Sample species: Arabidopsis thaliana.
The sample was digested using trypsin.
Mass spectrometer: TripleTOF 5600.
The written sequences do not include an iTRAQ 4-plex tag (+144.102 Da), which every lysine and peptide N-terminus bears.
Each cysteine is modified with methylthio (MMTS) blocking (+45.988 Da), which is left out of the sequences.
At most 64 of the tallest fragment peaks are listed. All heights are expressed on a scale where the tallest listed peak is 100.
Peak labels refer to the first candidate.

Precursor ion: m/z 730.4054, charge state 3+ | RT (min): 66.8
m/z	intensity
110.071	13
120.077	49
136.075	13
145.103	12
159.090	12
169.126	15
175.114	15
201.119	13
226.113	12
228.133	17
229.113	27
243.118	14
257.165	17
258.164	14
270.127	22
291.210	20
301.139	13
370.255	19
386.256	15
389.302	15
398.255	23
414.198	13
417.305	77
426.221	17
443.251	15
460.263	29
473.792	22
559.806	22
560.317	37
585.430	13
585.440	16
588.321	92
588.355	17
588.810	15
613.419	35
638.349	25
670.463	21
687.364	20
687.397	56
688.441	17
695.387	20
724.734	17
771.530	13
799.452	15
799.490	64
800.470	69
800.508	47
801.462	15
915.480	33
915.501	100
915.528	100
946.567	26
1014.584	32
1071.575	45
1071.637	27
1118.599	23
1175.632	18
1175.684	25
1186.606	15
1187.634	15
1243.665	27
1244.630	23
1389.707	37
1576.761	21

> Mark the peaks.
y3	460.263
y4	588.321
y5	687.397
y6	800.470
y7	915.501
y8	1014.584
y9	1071.575
y10	1186.606
y11	1243.665
y14	1576.761
b1	417.305
b3	613.419
b5	799.490
b6	946.567
b6^2+	473.792
b8	1118.599
b8^2+	559.806
b9	1175.632
b11	1389.707
y2-NH3	257.165
a3	585.430
precursor-NH3^3+	724.734
VQ internal	228.133
imm(W)	159.090

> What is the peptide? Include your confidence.
KPVGEFGDGVDIVQWVR 0.99

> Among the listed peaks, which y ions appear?
y3, y4, y5, y6, y7, y8, y9, y10, y11 and y14.

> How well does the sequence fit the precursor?
+2.7 ppm, based on a calculated m/z of 730.4034.